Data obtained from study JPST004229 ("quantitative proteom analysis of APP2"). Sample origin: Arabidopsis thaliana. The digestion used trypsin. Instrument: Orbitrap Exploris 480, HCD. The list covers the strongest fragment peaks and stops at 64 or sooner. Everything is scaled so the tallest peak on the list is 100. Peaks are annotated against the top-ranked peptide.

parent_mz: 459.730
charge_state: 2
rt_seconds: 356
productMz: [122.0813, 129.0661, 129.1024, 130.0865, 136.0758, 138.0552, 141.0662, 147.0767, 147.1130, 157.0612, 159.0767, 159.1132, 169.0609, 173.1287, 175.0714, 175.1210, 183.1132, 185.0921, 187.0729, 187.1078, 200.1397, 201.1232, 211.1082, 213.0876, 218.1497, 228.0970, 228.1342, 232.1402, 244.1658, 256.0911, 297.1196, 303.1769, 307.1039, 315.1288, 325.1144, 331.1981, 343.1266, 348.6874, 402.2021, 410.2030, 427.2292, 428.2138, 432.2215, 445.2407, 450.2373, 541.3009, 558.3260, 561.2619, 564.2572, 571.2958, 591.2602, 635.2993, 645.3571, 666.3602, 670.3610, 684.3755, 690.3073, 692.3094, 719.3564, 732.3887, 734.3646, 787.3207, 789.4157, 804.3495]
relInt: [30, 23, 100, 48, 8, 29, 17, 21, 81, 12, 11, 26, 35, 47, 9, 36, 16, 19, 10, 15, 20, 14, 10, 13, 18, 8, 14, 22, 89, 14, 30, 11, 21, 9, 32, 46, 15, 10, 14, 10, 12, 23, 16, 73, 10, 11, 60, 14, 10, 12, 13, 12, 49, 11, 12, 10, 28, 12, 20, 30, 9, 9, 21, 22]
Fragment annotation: 147.11 y1; 244.17 y2; 331.20 y3; 445.24 y4; 558.33 y5; 645.36 y6; 732.39 y7; 789.42 y8; 187.07 b2; 129.10 y1-H2O; 130.09 y1-NH3; 427.23 y4-H2O; 428.21 y4-NH3; 541.30 y5-NH3; 169.06 b2-H2O; 256.09 b3-H2O; 343.13 b4-H2O; 159.08 a2; 147.08 internal SS-CO; 157.06 internal SS-H2O; 173.13 internal SL-CO; 175.07 internal SS; 183.11 internal SL-H2O; 185.09 internal SP; 201.12 internal SL; 402.20 internal SSLN
Rank 1: EGSSLNSPK
Assignment confidence: near certain
PTMs: none
Molecular formula: C37H63N11O16
Theoretical neutral mass: 917.4454 Da
Share of listed intensity explained: 58%
Backbone bonds with an ion: 8 of 8
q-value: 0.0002
Neutral mass: 917.445 Da
Order not fixed by the main ion series: none
Probably co-isolated: LNEEEAGR, 2+, precursor 459.22. Ions: 175.12 y1; 228.13 b2; 232.14 y2; 303.18 y3; 432.22 y4; 561.26 y5; 690.31 y6; 804.35 y7